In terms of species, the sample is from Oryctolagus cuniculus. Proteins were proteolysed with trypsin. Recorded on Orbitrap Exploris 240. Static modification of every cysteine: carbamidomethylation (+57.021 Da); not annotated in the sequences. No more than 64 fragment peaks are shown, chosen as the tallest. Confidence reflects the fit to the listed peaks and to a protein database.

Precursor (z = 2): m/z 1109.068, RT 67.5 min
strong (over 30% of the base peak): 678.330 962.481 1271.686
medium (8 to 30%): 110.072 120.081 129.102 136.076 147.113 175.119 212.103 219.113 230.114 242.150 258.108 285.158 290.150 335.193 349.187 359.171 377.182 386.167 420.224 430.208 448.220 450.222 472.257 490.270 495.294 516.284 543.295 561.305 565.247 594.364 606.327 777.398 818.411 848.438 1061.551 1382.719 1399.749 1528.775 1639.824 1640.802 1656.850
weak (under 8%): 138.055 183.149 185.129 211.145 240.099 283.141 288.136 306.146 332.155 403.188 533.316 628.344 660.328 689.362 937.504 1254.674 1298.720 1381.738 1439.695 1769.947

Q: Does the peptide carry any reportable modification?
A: No, none to report.

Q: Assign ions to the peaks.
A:
147.113,y1
335.193,y3
450.222,y4
565.247,y5
678.330,y6
777.398,y7
848.438,y8
962.481,y9
1061.551,y10
1271.686,y12
1399.749,y13
1528.775,y14
1656.850,y15
1769.947,y16
230.114,b3
377.182,b4
448.220,b5
561.305,b6
689.362,b7
818.411,b8
129.102,y1-H2O
660.328,y6-H2O
1254.674,y12-NH3
1381.738,y13-H2O
1382.719,y13-NH3
1639.824,y15-NH3
212.103,b3-H2O
359.171,b4-H2O
430.208,b5-H2O
543.295,b6-H2O
349.187,a4
420.224,a5
183.149,internal PI-CO
185.129,internal AL
211.145,internal PI
219.113,internal AF
240.099,internal QE-H2O
242.150,internal LQ
258.108,internal QE
285.158,internal VNA
288.136,internal SAF-H2O
290.150,internal AFA
306.146,internal SAF
386.167,internal QEQ
495.294,internal PIVNA
594.364,internal PIVNAV
120.081,imm(F)

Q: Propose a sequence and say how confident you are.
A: ASAFALQEQPIVNAVIDDSTK (high)